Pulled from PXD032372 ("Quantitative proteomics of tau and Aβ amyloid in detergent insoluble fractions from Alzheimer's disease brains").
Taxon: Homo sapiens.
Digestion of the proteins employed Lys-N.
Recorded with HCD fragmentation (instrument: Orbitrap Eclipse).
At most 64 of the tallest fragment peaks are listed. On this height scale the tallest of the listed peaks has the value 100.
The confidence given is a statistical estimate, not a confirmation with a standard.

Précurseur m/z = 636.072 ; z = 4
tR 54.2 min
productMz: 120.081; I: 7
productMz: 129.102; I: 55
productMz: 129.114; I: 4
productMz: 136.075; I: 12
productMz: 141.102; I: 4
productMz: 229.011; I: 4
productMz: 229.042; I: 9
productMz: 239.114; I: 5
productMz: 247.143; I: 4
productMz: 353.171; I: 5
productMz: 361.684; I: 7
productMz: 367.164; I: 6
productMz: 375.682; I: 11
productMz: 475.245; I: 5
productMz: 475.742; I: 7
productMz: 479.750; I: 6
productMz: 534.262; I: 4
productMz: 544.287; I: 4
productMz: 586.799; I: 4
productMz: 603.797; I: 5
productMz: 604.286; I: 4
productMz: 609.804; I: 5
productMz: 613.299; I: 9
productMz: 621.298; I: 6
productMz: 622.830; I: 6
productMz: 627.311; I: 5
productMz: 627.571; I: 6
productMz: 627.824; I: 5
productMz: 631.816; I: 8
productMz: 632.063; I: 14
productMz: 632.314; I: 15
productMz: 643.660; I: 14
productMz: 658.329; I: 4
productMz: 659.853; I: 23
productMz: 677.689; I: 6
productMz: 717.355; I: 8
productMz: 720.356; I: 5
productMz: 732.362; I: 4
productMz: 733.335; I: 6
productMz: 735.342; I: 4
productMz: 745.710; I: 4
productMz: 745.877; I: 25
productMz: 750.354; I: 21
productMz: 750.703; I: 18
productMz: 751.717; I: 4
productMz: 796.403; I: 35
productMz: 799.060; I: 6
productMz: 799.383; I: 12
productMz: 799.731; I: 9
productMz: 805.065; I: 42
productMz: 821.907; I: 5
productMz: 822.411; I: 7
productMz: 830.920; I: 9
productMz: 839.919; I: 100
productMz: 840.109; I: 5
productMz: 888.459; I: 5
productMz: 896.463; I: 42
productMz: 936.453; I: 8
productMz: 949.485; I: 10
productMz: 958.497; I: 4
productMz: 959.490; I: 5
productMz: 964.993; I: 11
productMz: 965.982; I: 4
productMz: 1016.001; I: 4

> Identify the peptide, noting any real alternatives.
KYGYTHLSTGDLLRSEVSSGSARG
Confidence: 99%
Runners-up: none

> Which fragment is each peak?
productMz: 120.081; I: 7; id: n/a
productMz: 129.102; I: 55; id: n/a
productMz: 129.114; I: 4; id: immonium R
productMz: 136.075; I: 12; id: immonium Y
productMz: 141.102; I: 4; id: n/a
productMz: 229.011; I: 4; id: n/a
productMz: 229.042; I: 9; id: n/a
productMz: 239.114; I: 5; id: internal-TH
productMz: 247.143; I: 4; id: n/a
productMz: 353.171; I: 5; id: n/a
productMz: 361.684; I: 7; id: n/a
productMz: 367.164; I: 6; id: b6-NH3++
productMz: 375.682; I: 11; id: b6++
productMz: 475.245; I: 5; id: n/a
productMz: 475.742; I: 7; id: b8++
productMz: 479.750; I: 6; id: n/a
productMz: 534.262; I: 4; id: y6+
productMz: 544.287; I: 4; id: n/a
productMz: 586.799; I: 4; id: n/a
productMz: 603.797; I: 5; id: n/a
productMz: 604.286; I: 4; id: n/a
productMz: 609.804; I: 5; id: n/a
productMz: 613.299; I: 9; id: b5+
productMz: 621.298; I: 6; id: y7+
productMz: 622.830; I: 6; id: n/a
productMz: 627.311; I: 5; id: n/a
productMz: 627.571; I: 6; id: n/a
productMz: 627.824; I: 5; id: n/a
productMz: 631.816; I: 8; id: prec-NH3++++
productMz: 632.063; I: 14; id: prec-NH3++++ 13C
productMz: 632.314; I: 15; id: prec-NH3++++ 13C2
productMz: 643.660; I: 14; id: y19+++
productMz: 658.329; I: 4; id: n/a
productMz: 659.853; I: 23; id: y13++
productMz: 677.689; I: 6; id: n/a
productMz: 717.355; I: 8; id: n/a
productMz: 720.356; I: 5; id: y8+
productMz: 732.362; I: 4; id: n/a
productMz: 733.335; I: 6; id: b6-NH3+
productMz: 735.342; I: 4; id: n/a
productMz: 745.710; I: 4; id: n/a
productMz: 745.877; I: 25; id: y15++
productMz: 750.354; I: 21; id: b6+
productMz: 750.703; I: 18; id: y22+++
productMz: 751.717; I: 4; id: n/a
productMz: 796.403; I: 35; id: y16++
productMz: 799.060; I: 6; id: n/a
productMz: 799.383; I: 12; id: n/a
productMz: 799.731; I: 9; id: n/a
productMz: 805.065; I: 42; id: y23+++
productMz: 821.907; I: 5; id: n/a
productMz: 822.411; I: 7; id: n/a
productMz: 830.920; I: 9; id: y17-H2O++
productMz: 839.919; I: 100; id: y17++
productMz: 840.109; I: 5; id: n/a
productMz: 888.459; I: 5; id: n/a
productMz: 896.463; I: 42; id: y18++
productMz: 936.453; I: 8; id: y10+
productMz: 949.485; I: 10; id: n/a
productMz: 958.497; I: 4; id: n/a
productMz: 959.490; I: 5; id: n/a
productMz: 964.993; I: 11; id: y19++
productMz: 965.982; I: 4; id: n/a
productMz: 1016.001; I: 4; id: n/a

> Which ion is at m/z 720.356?
m/z 720.356: y8+, the last 8 residues (VSSGSARG), charge 1+.

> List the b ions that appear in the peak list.
b5, b6 and b8.

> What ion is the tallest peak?
Assignment for m/z 839.919: y17++, i.e. the last 17 residues (STGDLLRSEVSSGSARG), charge 2+.

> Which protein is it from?
Adenylate kinase isoenzyme 1 (AK1, P00568), residues 31 to 54.